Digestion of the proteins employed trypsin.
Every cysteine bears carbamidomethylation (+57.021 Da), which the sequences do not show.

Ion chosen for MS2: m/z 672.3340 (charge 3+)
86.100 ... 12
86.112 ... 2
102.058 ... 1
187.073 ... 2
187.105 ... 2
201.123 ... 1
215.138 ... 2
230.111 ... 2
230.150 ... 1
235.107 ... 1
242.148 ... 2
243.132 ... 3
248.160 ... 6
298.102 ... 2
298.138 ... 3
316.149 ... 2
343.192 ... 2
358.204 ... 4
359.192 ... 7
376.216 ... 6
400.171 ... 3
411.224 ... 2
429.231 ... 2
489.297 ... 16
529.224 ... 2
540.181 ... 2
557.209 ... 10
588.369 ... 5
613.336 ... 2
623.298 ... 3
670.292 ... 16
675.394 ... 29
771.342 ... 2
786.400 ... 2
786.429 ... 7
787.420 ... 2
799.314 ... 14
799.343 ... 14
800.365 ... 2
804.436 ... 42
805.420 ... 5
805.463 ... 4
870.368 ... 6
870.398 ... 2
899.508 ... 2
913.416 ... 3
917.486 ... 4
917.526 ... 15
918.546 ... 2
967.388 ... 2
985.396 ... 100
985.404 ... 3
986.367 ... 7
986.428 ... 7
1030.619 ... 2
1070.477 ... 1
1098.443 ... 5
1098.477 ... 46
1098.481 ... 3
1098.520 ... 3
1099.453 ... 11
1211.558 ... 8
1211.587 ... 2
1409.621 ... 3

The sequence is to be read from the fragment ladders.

Precursor m/z = 672.3340, charge = 3+, neutral mass = 2013.980 Da.

Start at 19.018 (water plus a proton) and follow the y series from the C-terminus:
y2 248.160: +229.142 = a gap (could be K + T, in either order)
y3 376.216: +128.056 = Q
y4 489.297: +113.081 = L/I
y5 588.369: +99.072 = V
y6 675.394: +87.025 = S
y7 804.436: +129.042 = E
y8 917.526: +113.090 = L/I
y9 1030.619: +113.093 = L/I
Remaining mass between the last y ion and MH+: 984.37 = unidentified residues

b series read N-terminus first; origin at a proton (1.007):
b 557.209: +556.202 = unidentified residues
b 670.292: +113.083 = L/I
b 799.343: +129.051 = E
b 870.368: +71.025 = A
b 985.404: +115.036 = D
b 1098.481: +113.077 = L/I

Partial sequence: (556.202 Da)LEADLLESVLQ(229.142 Da). Read L as L or I.

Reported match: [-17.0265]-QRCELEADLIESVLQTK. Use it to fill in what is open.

[-17.0265]-QRC[+57.0215]E weighs 556.206, for the gap of 556.202.
TK weighs 229.143, for the gap of 229.142.
The peptide's calculated mass is 2014.004 Da.

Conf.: confident, 99%
Peak annotations:
187.105  internal-SV
215.138  internal-EL-CO
230.111  internal-QT
230.150  y2-H2O
242.148  internal-LQ
243.132  internal-EL
248.160  y2
298.138  internal-ESV-H2O
316.149  internal-ESV
358.204  y3-H2O
359.192  y3-NH3
376.216  y3
400.171  b6^2+
429.231  internal-IESV
489.297  y4
540.181  b4-NH3
557.209  b4
588.369  y5
670.292  b5
675.394  y6
771.342  a6
786.429  y7-H2O
787.420  y7-NH3
799.343  b6
804.436  y7
870.368  b7
899.508  y8-H2O
917.526  y8
967.388  b8-H2O
985.404  b8
1030.619  y9
1098.481  b9
1211.587  b10
1409.621  b12-H2O